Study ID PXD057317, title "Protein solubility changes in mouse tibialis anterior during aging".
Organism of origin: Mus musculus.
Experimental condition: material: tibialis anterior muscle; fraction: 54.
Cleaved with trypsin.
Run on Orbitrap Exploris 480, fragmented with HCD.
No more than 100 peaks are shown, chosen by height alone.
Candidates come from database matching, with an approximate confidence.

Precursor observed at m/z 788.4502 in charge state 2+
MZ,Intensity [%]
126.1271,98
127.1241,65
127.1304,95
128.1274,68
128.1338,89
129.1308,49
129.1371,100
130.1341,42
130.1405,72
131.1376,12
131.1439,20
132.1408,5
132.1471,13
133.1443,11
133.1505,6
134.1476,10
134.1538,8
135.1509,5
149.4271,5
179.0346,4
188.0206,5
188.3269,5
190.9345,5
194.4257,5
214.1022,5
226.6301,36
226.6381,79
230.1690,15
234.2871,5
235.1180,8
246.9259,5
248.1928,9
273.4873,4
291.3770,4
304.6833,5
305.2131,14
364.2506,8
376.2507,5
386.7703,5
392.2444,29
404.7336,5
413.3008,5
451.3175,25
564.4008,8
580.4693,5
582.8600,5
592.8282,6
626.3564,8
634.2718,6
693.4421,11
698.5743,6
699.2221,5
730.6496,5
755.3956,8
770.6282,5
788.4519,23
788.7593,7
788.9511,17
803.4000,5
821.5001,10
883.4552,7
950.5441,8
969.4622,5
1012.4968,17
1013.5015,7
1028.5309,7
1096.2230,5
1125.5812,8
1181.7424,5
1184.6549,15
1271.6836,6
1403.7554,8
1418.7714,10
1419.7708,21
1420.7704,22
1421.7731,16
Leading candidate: (+304.21)-SPHEQEIK(+304.21)
P(correct): 0.99
Mods: a TMTpro tag on the N-terminus and a TMTpro tag on K8; Elemental formula: C57[13C]14H116N14[15N]4O21; Calculated mass: 1574.8914 Da; Matched intensity: 73%; Bonds covered: 6 of 7; Protein: Ryanodine receptor 1 (Ryr1, E9PZQ0); Position in protein: 2990-2997; Observed mass: 1574.886 Da
Peak identities:
mz,ion
451.3175,y1
564.4008,y2
693.4421,y3
821.5001,y4
950.5441,y5
1184.6549,y7
592.8282,y7++
392.2444,b1
626.3564,b3
755.3956,b4
883.4552,b5
1012.4968,b6
1125.5812,b7
364.2506,a1
788.4519,parent++
305.2131,intact tag
126.1271,tag reporter
127.1241,tag reporter
127.1304,tag reporter
128.1274,tag reporter
128.1338,tag reporter
129.1308,tag reporter
129.1371,tag reporter
130.1341,tag reporter
130.1405,tag reporter
131.1376,tag reporter
131.1439,tag reporter
132.1408,tag reporter
132.1471,tag reporter
133.1443,tag reporter
133.1505,tag reporter
134.1476,tag reporter
134.1538,tag reporter
135.1509,tag reporter
788.9511,parent++ M+1
1013.5015,b6 M+1